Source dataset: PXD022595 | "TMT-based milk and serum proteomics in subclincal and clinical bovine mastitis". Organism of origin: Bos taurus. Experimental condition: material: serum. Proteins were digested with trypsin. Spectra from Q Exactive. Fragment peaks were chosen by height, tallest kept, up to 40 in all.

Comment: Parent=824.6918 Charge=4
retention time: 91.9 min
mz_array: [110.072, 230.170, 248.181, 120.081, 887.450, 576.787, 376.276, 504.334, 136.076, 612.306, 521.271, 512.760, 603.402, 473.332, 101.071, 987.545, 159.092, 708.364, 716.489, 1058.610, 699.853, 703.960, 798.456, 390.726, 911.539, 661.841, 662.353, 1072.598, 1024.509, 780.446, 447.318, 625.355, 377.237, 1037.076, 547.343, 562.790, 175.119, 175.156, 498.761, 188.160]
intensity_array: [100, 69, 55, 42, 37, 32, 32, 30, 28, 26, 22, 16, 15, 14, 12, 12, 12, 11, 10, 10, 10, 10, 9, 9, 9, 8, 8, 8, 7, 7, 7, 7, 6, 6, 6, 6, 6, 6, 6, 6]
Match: [+229.1629]-FFTFDHQAVYEC[+57.0215]DK[+229.1629]GYILVGAK[+229.1629] (secure)
Chemical formula: C146[13C]12H234N31[15N]3O40S
Monoisotopic mass: 3294.7356 Da
Precursor neutral mass: 3294.738 Da
Residues the ladder does not order: F2-T3, F4-D5, Y10-D13, K14-I17, G20-A21
Peak assignments:
| m/z | ion |
|---|---|
| 376.276 | y1 +K[+229.1629] |
| 504.334 | y3 +GA |
| 603.402 | y4 +V |
| 716.489 | y5 +L |
| 703.960 | y9²⁺ |
| 987.545 | y13²⁺ |
| 1037.076 | y14²⁺ +V |
| 1072.598 | y15²⁺ +A |
| 377.237 | b1 +[+229.1629]-F |
| 625.355 | b3 +FT |
| 887.450 | b5 +FD |
| 1024.509 | b6 +H |
| 512.760 | b6²⁺ |
| 576.787 | b7²⁺ +Q |
| 612.306 | b8²⁺ +A |
| 661.841 | b9²⁺ +V |
| 101.071 | imm Q |
| 110.072 | imm H |
| 120.081 | imm F |
| 136.076 | imm Y |
| 230.170 | whole tag |